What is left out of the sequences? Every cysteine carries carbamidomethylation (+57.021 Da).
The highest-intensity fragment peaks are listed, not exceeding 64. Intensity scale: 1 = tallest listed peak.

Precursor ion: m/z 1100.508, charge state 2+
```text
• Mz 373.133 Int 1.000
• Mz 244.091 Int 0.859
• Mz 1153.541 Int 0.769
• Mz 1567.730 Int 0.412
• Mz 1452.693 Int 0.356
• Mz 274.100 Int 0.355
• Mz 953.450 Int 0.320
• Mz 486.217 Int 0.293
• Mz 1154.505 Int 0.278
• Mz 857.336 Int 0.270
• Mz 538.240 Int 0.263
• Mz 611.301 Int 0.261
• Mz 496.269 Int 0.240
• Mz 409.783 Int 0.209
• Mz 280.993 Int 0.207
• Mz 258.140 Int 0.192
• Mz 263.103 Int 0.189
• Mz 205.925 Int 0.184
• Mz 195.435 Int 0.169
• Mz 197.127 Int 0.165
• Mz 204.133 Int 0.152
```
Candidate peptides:
#1 NEEIFDWIEANLDDFTTK	confident
PTMs: none
Chemical formula: C99H142N22O35
Theoretical neutral mass: 2199.0008 Da
Explained intensity: 66%
Backbone bonds with an ion: 9 of 17
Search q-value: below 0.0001
From protein: EIF4G (MEDL_40144, A0A8S3T185)
Location: 722-739
Protein's organism: Mytilus edulis
Order taken from the database: N1-E2, W7-I8, E9-A10, N11-D13, F15-K18
Fragment ions: 496.269 [y(4)]; 611.301 [y(5) +D]; 953.450 [y(8) +NLD]; 1153.541 [y(10) +EA]; 1452.693 [y(12) +WI]; 1567.730 [y(13) +D]; 244.091 [b(2) +NE]; 373.133 [b(3) +E]; 486.217 [b(4) +I]; 263.103 [int(FD)]

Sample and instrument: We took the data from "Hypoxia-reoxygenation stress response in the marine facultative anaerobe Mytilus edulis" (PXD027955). Taxonomy: Mytilus edulis. Sample details: material: digestive gland mitochondria; extract: phosphoprotein enrichment; treatment: hypoxia-reoxygenation (10 min anoxia, 15 min reoxygenation). Proteolysis: trypsin. MS/MS acquired on Q Exactive.